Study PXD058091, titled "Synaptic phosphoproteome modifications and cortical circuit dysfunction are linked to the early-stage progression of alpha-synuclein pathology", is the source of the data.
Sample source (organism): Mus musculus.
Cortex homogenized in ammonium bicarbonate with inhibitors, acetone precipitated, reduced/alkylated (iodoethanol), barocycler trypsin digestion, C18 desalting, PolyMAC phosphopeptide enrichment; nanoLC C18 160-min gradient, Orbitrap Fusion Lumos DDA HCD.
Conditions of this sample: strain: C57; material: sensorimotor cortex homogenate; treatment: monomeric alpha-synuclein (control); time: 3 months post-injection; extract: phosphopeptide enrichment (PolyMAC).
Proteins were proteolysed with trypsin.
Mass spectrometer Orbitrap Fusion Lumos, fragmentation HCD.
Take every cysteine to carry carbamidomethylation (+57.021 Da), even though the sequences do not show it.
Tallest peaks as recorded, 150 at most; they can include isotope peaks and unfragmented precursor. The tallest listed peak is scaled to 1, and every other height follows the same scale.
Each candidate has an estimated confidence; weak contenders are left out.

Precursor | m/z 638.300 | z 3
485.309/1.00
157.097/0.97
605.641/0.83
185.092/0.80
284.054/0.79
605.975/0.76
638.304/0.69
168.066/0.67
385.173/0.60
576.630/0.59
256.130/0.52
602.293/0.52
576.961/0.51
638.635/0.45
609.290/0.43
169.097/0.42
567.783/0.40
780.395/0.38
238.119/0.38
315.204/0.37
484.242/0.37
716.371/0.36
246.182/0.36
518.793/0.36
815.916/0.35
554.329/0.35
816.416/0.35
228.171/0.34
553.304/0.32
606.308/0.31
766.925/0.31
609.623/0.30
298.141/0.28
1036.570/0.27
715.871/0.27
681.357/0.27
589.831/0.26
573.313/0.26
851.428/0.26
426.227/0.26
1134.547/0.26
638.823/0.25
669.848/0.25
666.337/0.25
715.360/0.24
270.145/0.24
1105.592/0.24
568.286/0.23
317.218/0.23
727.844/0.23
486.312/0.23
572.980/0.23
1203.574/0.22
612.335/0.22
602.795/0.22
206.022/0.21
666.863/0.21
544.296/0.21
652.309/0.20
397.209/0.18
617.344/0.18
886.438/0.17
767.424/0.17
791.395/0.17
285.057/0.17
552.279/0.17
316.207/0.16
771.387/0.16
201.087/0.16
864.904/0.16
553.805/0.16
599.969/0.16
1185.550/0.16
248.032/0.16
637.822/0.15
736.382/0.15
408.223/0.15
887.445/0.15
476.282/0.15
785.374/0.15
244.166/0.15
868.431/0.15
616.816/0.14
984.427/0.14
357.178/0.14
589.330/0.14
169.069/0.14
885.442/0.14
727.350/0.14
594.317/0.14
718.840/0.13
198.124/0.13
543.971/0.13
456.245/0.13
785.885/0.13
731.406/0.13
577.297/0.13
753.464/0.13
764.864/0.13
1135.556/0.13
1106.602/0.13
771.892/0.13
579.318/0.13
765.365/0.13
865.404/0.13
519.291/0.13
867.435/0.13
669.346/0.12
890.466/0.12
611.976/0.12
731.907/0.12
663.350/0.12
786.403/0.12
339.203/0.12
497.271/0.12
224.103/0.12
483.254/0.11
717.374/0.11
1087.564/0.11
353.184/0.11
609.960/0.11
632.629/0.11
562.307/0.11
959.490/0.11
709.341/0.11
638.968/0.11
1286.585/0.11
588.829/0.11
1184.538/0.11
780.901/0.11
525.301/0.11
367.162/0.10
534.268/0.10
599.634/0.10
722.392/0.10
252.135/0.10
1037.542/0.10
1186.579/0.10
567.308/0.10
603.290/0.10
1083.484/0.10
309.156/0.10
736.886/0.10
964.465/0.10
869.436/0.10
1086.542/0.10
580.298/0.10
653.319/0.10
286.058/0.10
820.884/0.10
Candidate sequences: {"SPAEVKS(+79.97)PGEAKS(+79.97)PAAVK": "99%"}
Mods: phosphorylation on S7 and phosphorylation on S13; Chemical formula: C76H131N21O32P2; Bonds covered: 12 of 17; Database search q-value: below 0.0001; Order not shown by the fragments: P8-E10, A11-K12, P14-A15, V17-K18
Interpreted peaks: 485.309: y(5) | 157.097: a(2) | 605.641: p-98^3 | 185.092: b(2) | 605.975: p-98^3 isotope | 638.304: p^3 | 385.173: b(4) | 256.130: b(3) | 602.293: y(12)-98^2 | 638.635: p^3 isotope | 609.290: y(17)^3 | 169.097: int. PA | 567.783: y(11)^2 | 238.119: b(3)-18 | 484.242: b(5) | 716.371: y(14)-98^2 isotope | 246.182: y(2) | 518.793: y(11)-98^2 | 815.916: y(16)-98^2 | 554.329: y(6)-98 | 816.416: y(16)-98^2 isotope | 228.171: y(2)-18 | 606.308: p-98^3 2nd isotope | 609.623: y(17)^3 isotope | 298.141: int. PAE | 715.871: y(14)-98^2 | 681.357: b(7)-98 | 426.227: y(8)^2 | 666.337: y(13)-98^2 | 568.286: y(11)^2 isotope | 317.218: y(3) | 486.312: y(5) isotope | 1203.574: y(12)-98 | 612.335: b(6) | 602.795: y(12)-98^2 isotope | 652.309: y(6) | 397.209: int. PAEV | 201.087: int. AE | 864.904: y(16)^2 | 785.374: b(16)-98^2 | 357.178: a(4) | 456.245: a(5) | 753.464: y(8)-98 | 764.864: y(14)^2 | 765.365: y(14)^2 isotope | 865.404: y(16)^2 isotope | 519.291: y(11)-98^2 isotope | 339.203: int. PAAV | 483.254: int. PGEAK | 609.960: y(17)^3 2nd isotope | 638.968: p^3 2nd isotope | 525.301: int. PAEVK | 367.162: b(4)-18